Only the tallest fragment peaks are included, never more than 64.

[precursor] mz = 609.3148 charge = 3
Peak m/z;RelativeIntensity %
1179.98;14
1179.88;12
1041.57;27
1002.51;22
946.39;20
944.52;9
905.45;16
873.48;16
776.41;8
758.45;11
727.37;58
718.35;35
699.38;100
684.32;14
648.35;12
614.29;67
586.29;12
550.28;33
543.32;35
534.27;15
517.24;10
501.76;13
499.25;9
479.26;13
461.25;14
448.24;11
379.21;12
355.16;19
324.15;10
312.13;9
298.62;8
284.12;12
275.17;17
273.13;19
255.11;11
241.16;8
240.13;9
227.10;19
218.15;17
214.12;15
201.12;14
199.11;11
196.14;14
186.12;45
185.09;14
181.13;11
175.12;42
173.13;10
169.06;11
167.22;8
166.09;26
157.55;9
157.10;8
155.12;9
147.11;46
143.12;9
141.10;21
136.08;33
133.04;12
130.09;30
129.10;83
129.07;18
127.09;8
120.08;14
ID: [Carbamidomethyl]-DREVGIPPEQSLETAK
Posterior probability: 65%
Other candidates: something else (35%)
Neutral mass: 1824.923 Da
Marked peaks: 147.11 is y1 | 218.15 is y2 | 448.24 is y4 | 648.35 is y6 | 776.41 is y7 | 905.45 is y8 | 1002.51 is y9 | 501.76 is y9++ | 550.28 is y10++ | 614.29 is b5 | 727.37 is b6 | 129.10 is y1-H2O | 130.09 is y1-NH3 | 201.12 is y2-NH3 | 312.13 is b2-NH3 | 586.29 is a5 | 699.38 is a6 | 324.15 is PPE internal | 355.16 is PEQ internal | 684.32 is PEQSLE internal

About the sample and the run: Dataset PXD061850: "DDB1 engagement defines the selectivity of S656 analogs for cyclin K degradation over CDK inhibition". The sample material stems from Homo sapiens. The study characterises S656, a molecular glue degrader that drives CRL4-dependent degradation of cyclin K, found in a phenotypic screen of primary acute myeloid leukemia specimens. Whole-proteome mass spectrometry compared OCI-AML5 cells treated for 5 hours with 8 µM S656 or DMSO vehicle in biological triplicate. Sample details: strain: OCI-AML5; material: cells. The protease here was trypsin. Fragment spectra were generated by HCD and measured on Q Exactive HF.